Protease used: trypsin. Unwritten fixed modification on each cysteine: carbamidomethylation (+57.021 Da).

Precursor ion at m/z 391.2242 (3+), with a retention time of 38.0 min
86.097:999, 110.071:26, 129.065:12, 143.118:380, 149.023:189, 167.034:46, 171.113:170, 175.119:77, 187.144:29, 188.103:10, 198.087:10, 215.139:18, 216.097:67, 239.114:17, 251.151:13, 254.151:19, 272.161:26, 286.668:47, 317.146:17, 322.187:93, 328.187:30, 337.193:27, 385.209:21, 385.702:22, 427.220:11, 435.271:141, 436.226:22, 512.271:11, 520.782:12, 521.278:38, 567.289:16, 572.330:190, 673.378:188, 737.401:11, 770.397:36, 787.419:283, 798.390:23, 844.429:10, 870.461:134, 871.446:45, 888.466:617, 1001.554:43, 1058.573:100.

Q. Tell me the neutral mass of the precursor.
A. A neutral mass of 1170.651 Da follows from (m/z − 1.00728) × 3.

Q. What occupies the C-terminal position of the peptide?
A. Arginine, i.e. R.

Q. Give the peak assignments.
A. immonium L/I = 86.097, immonium H = 110.071, a2 = 143.118, b2 = 171.113, y1 = 175.119, int. IT-CO = 187.144, int. TN-CO = 188.103, int. TN-H2O = 198.087, int. IT = 215.139, int. TN = 216.097, int. TH = 239.114, int. HL = 251.151, int. GIT-H2O = 254.151, int. GIT = 272.161, y4++ = 286.668, int. TNT = 317.146, y2 = 322.187, y5-H2O++ = 328.187, y5++ = 337.193, y6-H2O++ = 385.209, y6-NH3++ = 385.702, y3 = 435.271, y7-NH3++ = 436.226, y9-H2O++ = 520.782, y9-NH3++ = 521.278, y4 = 572.330, y5 = 673.378, b7 = 737.401, y6-NH3 = 770.397, y6 = 787.419, y7-H2O = 870.461, y7-NH3 = 871.446, y7 = 888.466, y8 = 1001.554, y9 = 1058.573

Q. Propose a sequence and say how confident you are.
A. LGITNTHLFR, 0.99

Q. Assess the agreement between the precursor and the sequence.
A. theoretical_mz=391.2243; error=-0.1 ppm.